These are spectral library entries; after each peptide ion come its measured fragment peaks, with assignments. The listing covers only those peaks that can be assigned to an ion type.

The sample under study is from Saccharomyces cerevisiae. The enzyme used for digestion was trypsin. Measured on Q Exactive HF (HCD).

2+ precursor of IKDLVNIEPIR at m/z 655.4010
175.119 = 0.14 y1+
242.186 = 0.12 b2+
288.203 = 0.06 y2+
357.215 = 0.16 b3+
368.231 = 0.06 y3-NH3+
385.257 = 0.19 y3+
514.299 = 0.11 y4+
598.854 = 0.26 y10++
627.383 = 0.12 y5+
724.400 = 0.05 y6-NH3+
741.426 = 0.54 y6+
953.581 = 0.30 y8+
1068.606 = 1.00 y9+
Est. probability: 0.90

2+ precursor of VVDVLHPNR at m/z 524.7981
110.072 = 0.17 immonium H
171.149 = 0.58 a2+
175.119 = 0.21 y1+
187.108 = 0.09 int(VD-CO)
199.145 = 0.19 b2+
215.101 = 0.06 int(VD)
235.117 = 0.05 int(HP)
262.140 = 0.10 y4++
286.175 = 0.08 a3+
314.171 = 0.46 b3+
318.682 = 0.05 y5++
368.216 = 0.08 y6++
369.187 = 0.08 y3-NH3+
385.245 = 0.10 a4+
386.214 = 0.58 y3+
413.239 = 0.10 b4+
425.730 = 0.16 y7++
427.258 = 0.08 int(VDVL)
465.242 = 0.06 int(DVLH)
475.266 = 0.13 y8++
505.260 = 0.05 y4-H2O+
506.243 = 0.05 y4-NH3+
636.359 = 0.50 y5+
735.427 = 0.23 y6+
850.453 = 1.00 y7+
949.523 = 0.10 y8+
Est. probability: 0.99

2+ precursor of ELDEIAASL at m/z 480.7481
131.081 = 0.07 int(AS-CO)
132.102 = 0.98 y1+
143.082 = 0.08 int(AA)
159.076 = 0.16 int(AS)
185.129 = 0.07 int(IA)
201.123 = 0.40 y2-H2O+
215.139 = 0.31 a2+
217.082 = 0.05 int(DE-CO)
219.134 = 1.00 y2+
225.123 = 0.22 b2-H2O+
229.118 = 0.12 int(LD)
230.114 = 0.06 int(AAS)
243.134 = 0.14 b2+
245.077 = 0.55 int(DE)
272.161 = 0.12 y3-H2O+
290.170 = 0.05 y3+
296.160 = 0.07 int(EIA-H2O)
314.171 = 0.10 int(EIA)
330.168 = 0.08 a3+
340.150 = 0.30 b3-H2O+
343.199 = 0.12 y4-H2O+
358.161 = 0.49 b3+
429.198 = 0.24 int(DEIA)
456.283 = 0.06 y5-H2O+
469.193 = 0.30 b4-H2O+
487.204 = 0.22 b4+
572.290 = 0.08 a5+
582.274 = 0.19 b5-H2O+
600.288 = 0.08 b5+
653.314 = 0.12 b6-H2O+
671.322 = 0.11 b6+
700.350 = 0.06 y7-H2O+
Est. probability: 0.99

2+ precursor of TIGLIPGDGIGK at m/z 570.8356
129.103 = 0.18 y1-H2O+
130.086 = 0.04 y1-NH3+
147.113 = 0.07 y1+
187.144 = 0.89 a2+
197.129 = 0.06 b2-H2O+
204.135 = 0.04 y2+
215.139 = 0.27 b2+
228.134 = 0.06 int(GIG)
254.151 = 0.03 b3-H2O+
270.110 = 0.05 int(PGD)
272.160 = 0.24 b3+
284.197 = 0.06 int(IGL)
327.131 = 0.07 int(PGDG)
357.250 = 0.12 a4+
367.235 = 0.06 b4-H2O+
374.241 = 0.10 y4+
385.245 = 0.10 b4+
440.214 = 0.12 int(PGDGI)
546.290 = 0.04 y6+
625.329 = 0.09 y7-H2O+
643.341 = 1.00 y7+
756.427 = 0.16 y8+
926.531 = 0.31 y10+
Est. probability: 0.99